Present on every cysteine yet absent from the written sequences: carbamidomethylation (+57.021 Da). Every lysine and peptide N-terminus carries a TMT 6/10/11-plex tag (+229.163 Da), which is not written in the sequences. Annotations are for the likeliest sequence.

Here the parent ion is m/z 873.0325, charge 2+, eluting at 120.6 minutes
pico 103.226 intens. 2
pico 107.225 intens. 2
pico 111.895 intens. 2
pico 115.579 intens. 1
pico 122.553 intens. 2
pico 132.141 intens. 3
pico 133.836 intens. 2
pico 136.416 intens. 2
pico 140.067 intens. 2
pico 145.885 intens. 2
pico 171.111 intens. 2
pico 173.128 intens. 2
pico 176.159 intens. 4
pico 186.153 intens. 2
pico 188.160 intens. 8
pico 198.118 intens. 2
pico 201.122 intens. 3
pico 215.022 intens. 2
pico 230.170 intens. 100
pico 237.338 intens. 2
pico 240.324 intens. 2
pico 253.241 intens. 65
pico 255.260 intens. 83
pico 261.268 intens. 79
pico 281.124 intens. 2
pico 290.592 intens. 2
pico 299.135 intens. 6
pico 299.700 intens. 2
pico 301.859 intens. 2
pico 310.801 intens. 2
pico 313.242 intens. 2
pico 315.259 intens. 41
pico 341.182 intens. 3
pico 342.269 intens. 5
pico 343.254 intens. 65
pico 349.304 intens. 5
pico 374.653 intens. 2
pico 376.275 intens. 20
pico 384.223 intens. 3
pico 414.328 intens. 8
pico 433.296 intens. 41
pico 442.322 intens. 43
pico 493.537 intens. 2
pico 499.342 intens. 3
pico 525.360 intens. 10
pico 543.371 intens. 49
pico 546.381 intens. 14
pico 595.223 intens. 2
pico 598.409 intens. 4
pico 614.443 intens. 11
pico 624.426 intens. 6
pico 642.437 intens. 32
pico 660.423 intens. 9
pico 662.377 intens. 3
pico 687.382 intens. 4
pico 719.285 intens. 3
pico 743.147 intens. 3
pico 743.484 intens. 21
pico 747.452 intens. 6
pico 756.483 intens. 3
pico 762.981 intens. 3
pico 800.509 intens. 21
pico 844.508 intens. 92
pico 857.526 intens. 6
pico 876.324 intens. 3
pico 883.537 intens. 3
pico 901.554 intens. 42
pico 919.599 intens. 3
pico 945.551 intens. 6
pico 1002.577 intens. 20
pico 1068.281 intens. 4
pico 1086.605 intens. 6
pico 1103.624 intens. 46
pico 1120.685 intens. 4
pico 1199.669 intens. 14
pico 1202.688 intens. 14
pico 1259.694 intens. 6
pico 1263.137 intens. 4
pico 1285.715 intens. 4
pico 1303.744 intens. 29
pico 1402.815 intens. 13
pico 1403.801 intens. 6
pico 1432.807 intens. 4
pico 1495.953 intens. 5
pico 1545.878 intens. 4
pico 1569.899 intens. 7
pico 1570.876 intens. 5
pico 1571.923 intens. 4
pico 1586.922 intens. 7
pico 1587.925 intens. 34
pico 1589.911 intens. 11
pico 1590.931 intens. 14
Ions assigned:
376.275 y1+ +K
433.296 y2+ +G
546.381 y3+ +I
660.423 y4+ +N
747.452 y5+ +S
844.508 y6+ +P
945.551 y7+ +T
1002.577 y8+ +G
1103.624 y9+ +T
1202.688 y10+ +V
1303.744 y11+ +T
1402.815 y12+ +V
343.254 b1+ +I
442.322 b2+ +V
543.371 b3+ +T
642.437 b4+ +V
743.484 b5+ +T
800.509 b6+ +G
901.554 b7+ +T
1086.605 y9-NH3+
525.360 b3-H2O+
624.426 b4-H2O+
883.537 b7-H2O+
315.259 a1+
414.328 a2+
614.443 a4+
171.111 int(IG)
173.128 int(VT-CO)
201.122 int(VT)
281.124 int(PSN-H2O)
299.135 int(PSN)
230.170 cleaved tag
Assignment: IVTVTGTPSNIGK, 99%
Molecular formula: C72[13C]8H139N17[15N]2O23
Mass error: +0.2 ppm
Cleavages seen: 12 of 12
Source protein: RNA-binding protein Nova (MGAL_10B056144, A0A8B6DHI6)
Residues: 570-582
Observed mass: 1744.050 Da

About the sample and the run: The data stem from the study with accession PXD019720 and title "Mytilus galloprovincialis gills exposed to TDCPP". Species sampled: Mytilus galloprovincialis. Sample conditions: run type: fraction series; material: gills; mixed conditions: control, solvent control (acetone) and TDCPP 10 µg/L at 7 and 28 days; extract: high pH reversed-phase peptide fraction; fraction: fraction 7. The digest was prepared with trypsin. The mass spectrometer was LTQ Orbitrap Elite.